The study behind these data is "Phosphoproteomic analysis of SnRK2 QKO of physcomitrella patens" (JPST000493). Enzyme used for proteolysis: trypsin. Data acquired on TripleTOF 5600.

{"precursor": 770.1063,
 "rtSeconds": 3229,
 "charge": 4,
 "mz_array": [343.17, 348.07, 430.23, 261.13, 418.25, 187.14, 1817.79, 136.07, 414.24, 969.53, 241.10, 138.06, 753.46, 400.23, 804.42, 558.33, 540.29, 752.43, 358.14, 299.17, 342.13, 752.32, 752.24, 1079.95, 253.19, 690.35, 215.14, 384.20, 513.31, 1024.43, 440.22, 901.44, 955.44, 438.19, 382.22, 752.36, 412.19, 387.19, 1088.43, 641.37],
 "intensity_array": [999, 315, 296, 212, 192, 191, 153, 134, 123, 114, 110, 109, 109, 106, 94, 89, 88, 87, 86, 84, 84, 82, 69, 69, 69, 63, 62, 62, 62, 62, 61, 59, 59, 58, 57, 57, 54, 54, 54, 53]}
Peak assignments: y4+ at 430.23; a2+ at 187.14; y14+ at 1817.79; b4+ at 414.24; y9+ at 969.53; b7+ at 804.42; y5+ at 558.33; int PAGWK at 540.29; int QDN at 358.14; int PDE at 342.13; b2+ at 215.14; b5+ at 513.31; b6+ at 641.37
Top hit: TLQAVQYVQDNPDEVC(+305.07)PAGWKPGEK 35%
Measured neutral mass: 3076.396 Da